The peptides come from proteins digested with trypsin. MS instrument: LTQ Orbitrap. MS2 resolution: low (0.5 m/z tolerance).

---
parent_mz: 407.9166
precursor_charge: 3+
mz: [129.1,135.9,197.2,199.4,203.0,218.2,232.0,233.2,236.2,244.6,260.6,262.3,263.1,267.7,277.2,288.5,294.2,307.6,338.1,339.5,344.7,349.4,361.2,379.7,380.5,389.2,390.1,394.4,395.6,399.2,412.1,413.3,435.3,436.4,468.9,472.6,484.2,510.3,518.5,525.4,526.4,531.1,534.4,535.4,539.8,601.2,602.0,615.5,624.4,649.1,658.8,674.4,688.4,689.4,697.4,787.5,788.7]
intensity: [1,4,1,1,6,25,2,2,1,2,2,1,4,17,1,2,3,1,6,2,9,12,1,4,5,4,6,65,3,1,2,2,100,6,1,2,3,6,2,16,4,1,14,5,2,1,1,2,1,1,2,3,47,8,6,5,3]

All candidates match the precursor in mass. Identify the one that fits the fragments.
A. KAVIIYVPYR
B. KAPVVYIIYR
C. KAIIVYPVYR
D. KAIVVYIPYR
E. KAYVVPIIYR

A. Per candidate, the matched b and y ions number 14 for A, 3 for B, 10 for C, 7 for D and 4 for E.

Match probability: 99%
What each peak is: 435.3 = y3; 218.2 = y3++; 534.4 = y4; 267.7 = y4++; 697.4 = y5; 349.4 = y5++; 525.4 = b5; 263.1 = b5++; 688.4 = b6; 344.7 = b6++; 787.5 = b7; 394.4 = b7++; 436.4 = y3 isotope; 526.4 = b5 isotope; 535.4 = y4 isotope; 689.4 = b6 isotope; 788.7 = b7 isotope